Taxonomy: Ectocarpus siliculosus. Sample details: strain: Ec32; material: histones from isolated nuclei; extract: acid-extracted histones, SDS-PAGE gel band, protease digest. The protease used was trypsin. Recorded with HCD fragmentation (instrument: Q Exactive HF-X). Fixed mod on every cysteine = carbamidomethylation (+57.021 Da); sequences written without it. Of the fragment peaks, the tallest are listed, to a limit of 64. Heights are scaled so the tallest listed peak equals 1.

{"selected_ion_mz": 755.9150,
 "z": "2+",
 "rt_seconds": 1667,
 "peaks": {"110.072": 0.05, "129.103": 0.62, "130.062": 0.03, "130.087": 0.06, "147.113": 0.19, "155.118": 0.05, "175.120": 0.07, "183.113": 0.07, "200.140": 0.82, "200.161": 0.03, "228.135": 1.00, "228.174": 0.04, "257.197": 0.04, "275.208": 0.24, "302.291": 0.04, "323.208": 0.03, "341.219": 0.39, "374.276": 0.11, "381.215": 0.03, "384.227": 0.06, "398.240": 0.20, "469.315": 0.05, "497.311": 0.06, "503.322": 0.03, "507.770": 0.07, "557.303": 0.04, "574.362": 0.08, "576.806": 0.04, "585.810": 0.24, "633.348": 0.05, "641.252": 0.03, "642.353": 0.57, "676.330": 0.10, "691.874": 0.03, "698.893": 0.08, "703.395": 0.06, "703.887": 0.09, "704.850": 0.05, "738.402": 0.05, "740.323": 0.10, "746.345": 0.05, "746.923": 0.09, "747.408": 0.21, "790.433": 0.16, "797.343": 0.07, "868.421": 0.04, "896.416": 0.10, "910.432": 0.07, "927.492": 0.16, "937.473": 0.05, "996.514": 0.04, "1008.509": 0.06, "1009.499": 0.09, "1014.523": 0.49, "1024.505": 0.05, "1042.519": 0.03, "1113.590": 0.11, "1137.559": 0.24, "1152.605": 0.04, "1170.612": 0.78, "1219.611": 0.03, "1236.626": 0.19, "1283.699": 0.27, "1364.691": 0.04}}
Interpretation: NLIGVSHSEAEVKK
How sure: firm, 99%
Other contenders: none close
Modifications: none
Chemical formula: C65H111N19O22
Monoisotopic mass: 1509.8151 Da
Intensity explained: 84%
Cleavages seen: 13 of 13
Protein: Ubiquinol cytochrome c reductase cytochrome c1 prec (ISS) (QCR, D7FVX8)
Measured neutral mass: 1509.815 Da
Ions assigned: 110.072 [imm. H]; 129.103 [y(1)-H2O]; 130.087 [y(1)-NH3]; 147.113 [y(1)]; 200.140 [a(2)]; 228.135 [b(2)]; 257.197 [y(2)-H2O]; 275.208 [y(2)]; 323.208 [b(3)-H2O]; 341.219 [b(3)]; 374.276 [y(3)]; 381.215 [b(4)-NH3]; 398.240 [b(4)]; 469.315 [a(5)]; 497.311 [b(5)]; 503.322 [y(4)]; 507.770 [y(9)++]; 557.303 [y(10)++]; 574.362 [y(5)]; 576.806 [y(11)-H2O++]; 585.810 [y(11)++]; 633.348 [y(12)-H2O++]; 642.353 [y(12)++]; 698.893 [y(13)++]; 703.395 [y(6)]; 747.408 [p-NH3++]; 790.433 [y(7)]; 927.492 [y(8)]; 937.473 [b(9)]; 996.514 [y(9)-H2O]; 1008.509 [b(10)]; 1014.523 [y(9)]; 1113.590 [y(10)]; 1137.559 [b(11)]; 1152.605 [y(11)-H2O]; 1170.612 [y(11)]; 1219.611 [b(12)-NH3]; 1236.626 [b(12)]; 1283.699 [y(12)]